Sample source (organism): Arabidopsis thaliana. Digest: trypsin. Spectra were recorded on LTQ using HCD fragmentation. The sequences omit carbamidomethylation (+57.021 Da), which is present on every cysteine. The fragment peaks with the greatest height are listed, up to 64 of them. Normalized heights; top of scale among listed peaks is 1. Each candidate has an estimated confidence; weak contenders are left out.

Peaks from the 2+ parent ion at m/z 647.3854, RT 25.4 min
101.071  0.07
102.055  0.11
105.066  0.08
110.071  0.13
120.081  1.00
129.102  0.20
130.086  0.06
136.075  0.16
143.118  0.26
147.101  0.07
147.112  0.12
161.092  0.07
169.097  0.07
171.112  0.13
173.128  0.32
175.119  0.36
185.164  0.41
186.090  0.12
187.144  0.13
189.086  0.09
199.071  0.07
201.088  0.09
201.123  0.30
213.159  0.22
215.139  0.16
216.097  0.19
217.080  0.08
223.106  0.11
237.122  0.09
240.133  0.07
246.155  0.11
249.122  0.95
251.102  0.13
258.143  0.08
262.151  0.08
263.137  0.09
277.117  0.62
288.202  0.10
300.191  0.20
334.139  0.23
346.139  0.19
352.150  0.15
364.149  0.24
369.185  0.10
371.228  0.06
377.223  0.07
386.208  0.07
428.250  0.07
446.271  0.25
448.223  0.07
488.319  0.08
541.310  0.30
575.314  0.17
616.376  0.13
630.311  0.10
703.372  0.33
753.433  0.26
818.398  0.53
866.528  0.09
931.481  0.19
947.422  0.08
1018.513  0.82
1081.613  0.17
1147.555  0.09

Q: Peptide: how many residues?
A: The peptide is 11 residues long.

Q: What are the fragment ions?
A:
175.119,y1
288.202,y2
488.319,y4
616.376,y5
753.433,y6
377.223,y6++
866.528,y7
1081.613,y9
541.310,y9++
213.159,b2
300.191,b3
428.250,b4
185.164,a2
101.071,imm(Q)
110.071,imm(H)

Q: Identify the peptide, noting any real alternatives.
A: LVSQLHQSLLR - 0.99
Probable second peptide in the scan: FESLDQESLAR [z=2] - y2 246.155, b2 277.117, b3 364.149, y4 446.271, y5 575.314, y6 703.372, y7 818.398, y8 931.481, y9 1018.513, y10 1147.555